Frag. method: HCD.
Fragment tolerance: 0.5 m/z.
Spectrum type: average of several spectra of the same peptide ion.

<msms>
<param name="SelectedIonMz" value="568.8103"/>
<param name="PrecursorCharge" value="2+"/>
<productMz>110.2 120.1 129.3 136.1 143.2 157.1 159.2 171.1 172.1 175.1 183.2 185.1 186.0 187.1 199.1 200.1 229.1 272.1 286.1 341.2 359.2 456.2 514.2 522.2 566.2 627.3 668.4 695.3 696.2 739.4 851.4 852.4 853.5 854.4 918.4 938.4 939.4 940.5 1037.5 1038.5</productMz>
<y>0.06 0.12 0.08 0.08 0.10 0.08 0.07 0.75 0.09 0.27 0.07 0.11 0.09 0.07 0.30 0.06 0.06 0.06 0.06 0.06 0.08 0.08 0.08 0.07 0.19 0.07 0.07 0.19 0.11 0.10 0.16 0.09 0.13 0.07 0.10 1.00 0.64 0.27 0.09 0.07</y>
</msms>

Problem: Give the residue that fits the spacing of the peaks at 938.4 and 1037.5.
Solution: The gap amounts to 99.1; the matching residue is valine (V) at residue mass 99.1.

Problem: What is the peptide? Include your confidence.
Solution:
#1 VVSGVEMFIR - 99%

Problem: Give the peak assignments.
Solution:
ion	m/z
immonium F	120.1
y1-H2O	157.1
a2	171.1
y1	175.1
b2	199.1
b3	286.1
y4	566.2
y5	695.3
y5+i	696.2
y7	851.4
y7+i	852.4
y8	938.4
y8+i	939.4
y9	1037.5
y9+i	1038.5

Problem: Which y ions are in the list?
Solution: y1, y4, y5, y7, y8 and y9.